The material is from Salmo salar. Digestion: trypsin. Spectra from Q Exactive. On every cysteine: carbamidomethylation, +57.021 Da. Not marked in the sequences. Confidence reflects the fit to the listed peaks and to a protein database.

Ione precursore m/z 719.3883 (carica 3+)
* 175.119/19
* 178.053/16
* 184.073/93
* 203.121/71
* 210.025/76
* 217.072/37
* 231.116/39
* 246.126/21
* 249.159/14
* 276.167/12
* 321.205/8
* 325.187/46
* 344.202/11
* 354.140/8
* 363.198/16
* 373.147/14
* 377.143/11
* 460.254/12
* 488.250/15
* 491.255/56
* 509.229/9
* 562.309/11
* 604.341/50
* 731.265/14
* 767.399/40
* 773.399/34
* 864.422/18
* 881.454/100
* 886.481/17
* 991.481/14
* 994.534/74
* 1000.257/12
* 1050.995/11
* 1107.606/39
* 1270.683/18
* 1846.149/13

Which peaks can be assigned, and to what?
y1 = 175.119, a2 = 203.121, b2 = 231.116, y2 = 276.167, int(PNI) = 325.187, b3 = 344.202, y3 = 363.198, int(PNIY) = 488.250, y4 = 491.255, b5 = 562.309, y5 = 604.341, y6 = 767.399, b7 = 773.399, y7-NH3 = 864.422, y7 = 881.454, b8 = 886.481, y8 = 994.534, y9 = 1107.606, y10 = 1270.683

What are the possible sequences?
{"MVLFAPNIYILNYLQSTR": "99%"}